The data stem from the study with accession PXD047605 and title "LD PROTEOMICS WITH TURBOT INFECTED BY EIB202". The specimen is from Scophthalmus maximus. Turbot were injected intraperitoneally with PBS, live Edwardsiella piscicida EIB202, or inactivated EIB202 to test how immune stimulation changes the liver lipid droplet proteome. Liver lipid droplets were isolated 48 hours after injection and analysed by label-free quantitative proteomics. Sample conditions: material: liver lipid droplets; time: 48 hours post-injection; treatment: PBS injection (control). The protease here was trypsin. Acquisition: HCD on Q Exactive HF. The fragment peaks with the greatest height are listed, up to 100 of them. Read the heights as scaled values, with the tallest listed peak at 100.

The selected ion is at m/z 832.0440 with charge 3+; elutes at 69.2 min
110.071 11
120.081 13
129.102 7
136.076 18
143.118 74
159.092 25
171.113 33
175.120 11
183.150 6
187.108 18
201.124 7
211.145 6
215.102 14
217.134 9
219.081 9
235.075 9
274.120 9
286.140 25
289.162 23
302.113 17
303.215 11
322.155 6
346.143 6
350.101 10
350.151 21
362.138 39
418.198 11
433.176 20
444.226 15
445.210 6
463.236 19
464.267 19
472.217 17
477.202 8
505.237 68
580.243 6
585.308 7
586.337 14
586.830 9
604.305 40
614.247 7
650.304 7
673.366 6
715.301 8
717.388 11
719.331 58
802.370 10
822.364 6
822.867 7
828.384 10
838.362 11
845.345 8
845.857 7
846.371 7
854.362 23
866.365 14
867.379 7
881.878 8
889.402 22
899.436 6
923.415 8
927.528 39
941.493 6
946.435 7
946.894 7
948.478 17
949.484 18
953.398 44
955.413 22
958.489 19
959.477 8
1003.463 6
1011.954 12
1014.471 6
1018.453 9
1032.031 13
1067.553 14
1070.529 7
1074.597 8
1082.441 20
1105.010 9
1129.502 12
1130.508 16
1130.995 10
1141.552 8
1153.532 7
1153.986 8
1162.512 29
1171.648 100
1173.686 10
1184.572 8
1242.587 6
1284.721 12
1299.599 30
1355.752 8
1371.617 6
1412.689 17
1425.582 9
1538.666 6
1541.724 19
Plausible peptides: {"AVDWIFSHLDDLESM(ox)DVSEGGR": "high"}
Modifications: oxidation on M15
Elemental formula: C107H160N28O39S
Calculated monoisotopic mass: 2493.1118 Da
Precursor mass error: -0.7 ppm
Backbone bonds with an ion: 18 of 21
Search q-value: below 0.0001
Residues whose order the peaks leave open: A1-V2, S18-E19
Explained peaks:
m/z 175.120: y1
m/z 289.162: y3
m/z 505.237: y5
m/z 604.305: y6
m/z 719.331: y7
m/z 866.365: y8
m/z 953.398: y9
m/z 477.202: y9++
m/z 1082.441: y10
m/z 1425.582: y13
m/z 1538.666: y14
m/z 838.362: y15++
m/z 881.878: y16++
m/z 955.413: y17++
m/z 1011.954: y18++
m/z 1162.512: y20++
m/z 171.113: b2
m/z 286.140: b3
m/z 472.217: b4
m/z 585.308: b5
m/z 1184.572: b10
m/z 1299.599: b11
m/z 650.304: b11++
m/z 1412.689: b12
m/z 1541.724: b13
m/z 802.370: y8-CH4SO
m/z 889.402: y9-CH4SO
m/z 923.415: y17-CH4SO++
m/z 946.894: y17-NH3++
m/z 1130.508: y20-CH4SO++
m/z 1153.986: y20-NH3++
m/z 143.118: a2
m/z 444.226: a4
m/z 187.108: int VS
m/z 235.075: int SM(ox)
m/z 274.120: int DW-CO
m/z 302.113: int DW
m/z 350.101: int SM(ox)D
m/z 110.071: immonium H
m/z 120.081: immonium F
m/z 159.092: immonium W
Probable second peptide in the scan: DVM(ox)AFNSEAGTALPFPIIADDKR (3+, m/z 832.09): b2 215.102, y2 303.215, b3 362.138, b4 433.176, b5 580.243, y6 717.388, y8 927.528, y9 1074.597, y10 1171.648, y11 1284.721